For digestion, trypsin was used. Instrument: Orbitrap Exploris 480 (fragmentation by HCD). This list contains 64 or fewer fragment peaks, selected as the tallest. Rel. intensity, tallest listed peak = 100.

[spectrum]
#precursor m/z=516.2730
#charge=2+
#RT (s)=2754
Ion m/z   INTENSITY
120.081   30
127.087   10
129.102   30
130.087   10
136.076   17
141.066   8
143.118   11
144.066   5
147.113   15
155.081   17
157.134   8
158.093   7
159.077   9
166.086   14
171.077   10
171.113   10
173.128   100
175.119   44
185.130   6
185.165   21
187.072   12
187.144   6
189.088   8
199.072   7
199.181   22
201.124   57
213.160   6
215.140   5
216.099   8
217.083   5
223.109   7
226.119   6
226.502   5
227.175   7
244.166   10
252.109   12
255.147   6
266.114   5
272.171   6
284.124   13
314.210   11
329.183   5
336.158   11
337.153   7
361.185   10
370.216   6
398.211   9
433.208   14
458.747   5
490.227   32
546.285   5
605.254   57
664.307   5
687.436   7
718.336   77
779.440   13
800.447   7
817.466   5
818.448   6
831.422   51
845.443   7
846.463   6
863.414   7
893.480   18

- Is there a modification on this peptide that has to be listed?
  No, nothing to report.

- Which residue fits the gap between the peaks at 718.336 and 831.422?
  Spacing 113.086 -> leucine or isoleucine (L/I), residue mass 113.084.

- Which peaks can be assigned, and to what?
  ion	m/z
y1	175.119
y3	361.185
y4	490.227
y5	605.254
y6	718.336
y7	831.422
b2	201.124
b3	314.210
y1-NH3	158.093
a2	173.128
AD-CO internal	159.077
AD internal	187.072
LI-CO internal	199.181
LI internal	227.175

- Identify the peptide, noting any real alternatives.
  SLIIDEADR
Confidence: high

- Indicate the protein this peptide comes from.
  ATP-dependent RNA helicase (HAS1, A0ABP0B5S3, Sporothrix eucalyptigena), residues 277 to 285 (not unique: other genes encoding it, 1).

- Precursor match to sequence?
  m/z (calc) = 516.2720; error = +1.9 ppm.

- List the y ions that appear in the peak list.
  y1, y3, y4, y5, y6 and y7.